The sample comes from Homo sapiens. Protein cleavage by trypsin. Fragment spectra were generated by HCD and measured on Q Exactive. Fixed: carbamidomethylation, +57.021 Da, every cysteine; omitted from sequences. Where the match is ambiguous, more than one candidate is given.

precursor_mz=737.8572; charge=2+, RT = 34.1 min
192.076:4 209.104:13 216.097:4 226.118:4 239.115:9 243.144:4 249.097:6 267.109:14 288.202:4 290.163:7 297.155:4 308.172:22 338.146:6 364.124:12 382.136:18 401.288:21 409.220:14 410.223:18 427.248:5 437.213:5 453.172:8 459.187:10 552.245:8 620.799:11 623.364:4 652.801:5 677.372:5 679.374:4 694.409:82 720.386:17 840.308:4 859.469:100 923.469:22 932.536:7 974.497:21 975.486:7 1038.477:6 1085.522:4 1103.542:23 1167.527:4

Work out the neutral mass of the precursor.
1473.700 Da, where the mass equals 2 times (m/z − 1.00728).

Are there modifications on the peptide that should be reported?
Yes, it is modified: oxidation on M7.

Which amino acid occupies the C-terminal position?
Arginine (R).

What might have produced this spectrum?
VAHEDPM(+15.99)YDIIR [0.99]

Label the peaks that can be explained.
288.202 y2+ | 290.163 b3-H2O+ | 308.172 b3+ | 338.146 internal-AHE | 364.124 internal-HED-H2O | 382.136 internal-HED | 401.288 y3+ | 409.220 a4+ | 437.213 b4+ | 453.172 internal-AHED | 552.245 b5+ | 620.799 y10-CH4SO++ | 652.801 y10++ | 679.374 y5+ | 859.469 y7-CH4SO+ | 923.469 y7+ | 974.497 y8-CH4SO+ | 1038.477 y8+ | 1103.542 y9-CH4SO+ | 1167.527 y9+

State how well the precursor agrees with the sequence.
The error is +5.2 ppm, given a calculated m/z of 737.8534.